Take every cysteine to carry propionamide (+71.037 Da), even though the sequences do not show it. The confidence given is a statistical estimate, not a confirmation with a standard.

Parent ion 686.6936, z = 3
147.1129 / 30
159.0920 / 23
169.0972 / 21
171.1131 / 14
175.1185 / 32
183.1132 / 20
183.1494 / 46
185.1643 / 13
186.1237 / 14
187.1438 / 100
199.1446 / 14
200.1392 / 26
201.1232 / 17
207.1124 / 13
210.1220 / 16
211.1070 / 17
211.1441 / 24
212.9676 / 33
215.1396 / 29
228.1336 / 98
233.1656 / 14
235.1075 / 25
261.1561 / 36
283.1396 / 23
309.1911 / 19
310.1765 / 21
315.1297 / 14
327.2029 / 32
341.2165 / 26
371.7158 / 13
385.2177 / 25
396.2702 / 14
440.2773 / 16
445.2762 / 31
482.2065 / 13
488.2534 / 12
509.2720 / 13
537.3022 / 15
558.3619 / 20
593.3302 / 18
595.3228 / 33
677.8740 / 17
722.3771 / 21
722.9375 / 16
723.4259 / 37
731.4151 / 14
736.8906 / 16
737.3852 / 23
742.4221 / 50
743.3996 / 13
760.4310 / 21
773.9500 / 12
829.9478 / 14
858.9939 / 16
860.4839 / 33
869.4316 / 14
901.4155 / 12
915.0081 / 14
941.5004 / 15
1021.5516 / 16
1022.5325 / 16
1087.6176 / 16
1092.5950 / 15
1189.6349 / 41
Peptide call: QVVVEGQEPANFW[Oxidation]LALGGK
Assignment confidence: 90%
Modifications: oxidation on W13 | Calculated mass: 2057.0582 Da | Precursor error: +0.4 ppm | Explained intensity: 41% | Bonds covered: 10 of 18 | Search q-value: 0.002 | Protein: Villin-1 (VIL1, Q3SZP7) | Order not fixed by the main ion series: Q1-V2, V4-E8, N11-F12, A15-L16
Assignments: 147.11 -> y1 | 261.16 -> y3 | 445.28 -> y5 | 558.36 -> y6 | 760.43 -> y7 | 1021.55 -> y9 | 1092.60 -> y10 | 1189.63 -> y11 | 595.32 -> y11++ | 228.13 -> b2 | 327.20 -> b3 | 869.43 -> b8 | 186.12 -> y2-H2O | 743.40 -> y7-NH3 | 210.12 -> b2-H2O | 211.11 -> b2-NH3 | 309.19 -> b3-H2O | 310.18 -> b3-NH3 | 537.30 -> b5-H2O | 722.38 -> b7-H2O | 200.14 -> a2 | 283.14 -> internal PAN | 315.13 -> internal EGQ | 159.09 -> immonium W

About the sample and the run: The sample was taken from Bos taurus. Recorded for this sample: strain: German Holstein; material: kidney cortex and medulla; medium: total mixed ration, 15% crude protein. Digestion protease: trypsin. Recorded on Q Exactive HF.